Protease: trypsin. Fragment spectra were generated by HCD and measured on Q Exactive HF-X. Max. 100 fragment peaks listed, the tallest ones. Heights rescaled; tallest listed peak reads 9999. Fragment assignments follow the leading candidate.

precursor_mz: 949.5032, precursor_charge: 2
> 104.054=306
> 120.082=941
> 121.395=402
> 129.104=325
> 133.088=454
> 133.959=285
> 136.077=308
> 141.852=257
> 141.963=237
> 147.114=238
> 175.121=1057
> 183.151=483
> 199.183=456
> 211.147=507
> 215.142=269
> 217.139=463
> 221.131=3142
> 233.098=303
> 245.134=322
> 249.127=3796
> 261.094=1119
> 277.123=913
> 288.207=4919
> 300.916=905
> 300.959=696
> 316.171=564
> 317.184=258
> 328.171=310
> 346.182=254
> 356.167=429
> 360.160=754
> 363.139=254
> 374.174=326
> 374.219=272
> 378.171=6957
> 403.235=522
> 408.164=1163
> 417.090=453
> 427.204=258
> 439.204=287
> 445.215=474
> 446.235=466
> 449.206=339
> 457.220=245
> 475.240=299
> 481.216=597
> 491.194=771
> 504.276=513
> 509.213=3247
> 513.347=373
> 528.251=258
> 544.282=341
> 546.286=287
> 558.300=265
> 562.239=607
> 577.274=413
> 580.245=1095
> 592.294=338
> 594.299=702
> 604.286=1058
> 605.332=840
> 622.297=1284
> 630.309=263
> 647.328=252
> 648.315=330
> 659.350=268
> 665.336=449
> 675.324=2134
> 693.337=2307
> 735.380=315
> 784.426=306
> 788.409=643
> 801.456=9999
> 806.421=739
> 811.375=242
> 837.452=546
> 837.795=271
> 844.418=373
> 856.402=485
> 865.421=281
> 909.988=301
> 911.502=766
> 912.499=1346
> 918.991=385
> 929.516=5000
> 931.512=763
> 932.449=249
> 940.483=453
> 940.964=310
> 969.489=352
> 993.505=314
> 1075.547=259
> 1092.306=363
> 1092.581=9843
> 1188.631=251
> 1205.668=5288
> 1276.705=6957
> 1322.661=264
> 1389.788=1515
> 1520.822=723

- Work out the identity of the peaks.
  104.054 [M immonium] | 120.082 [F immonium] | 136.077 [Y immonium] | 175.121 [y1] | 217.139 [internal MI-CO] | 221.131 [a2] | 233.098 [internal EM-CO] | 245.134 [internal MI] | 249.127 [b2] | 261.094 [internal EM] | 277.123 [internal FE] | 288.207 [y2] | 316.171 [internal MIA] | 360.160 [b3-H2O] | 378.171 [b3] | 403.235 [y3] | 408.164 [internal FEM] | 445.215 [internal EMIA] | 481.216 [a4] | 509.213 [b4] | 594.299 [a5] | 604.286 [b5-H2O] | 605.332 [y5] | 622.297 [b5] | 665.336 [a6] | 675.324 [b6-H2O] | 693.337 [b6] | 784.426 [y7-NH3] | 788.409 [b7-H2O] | 801.456 [y7] | 806.421 [b7] | 911.502 [y8-H2O] | 929.516 [y8] | 969.489 [b8] | 1075.547 [y9-NH3] | 1092.581 [y9] | 1188.631 [y10-NH3] | 1205.668 [y10] | 1276.705 [y11] | 1389.788 [y12] | 1520.822 [y13]

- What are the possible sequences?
  TFEMIALYQPVTTDLR
Assignment confidence: almost certain, 99%

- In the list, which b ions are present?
  b2, b3, b4, b5, b6, b7 and b8.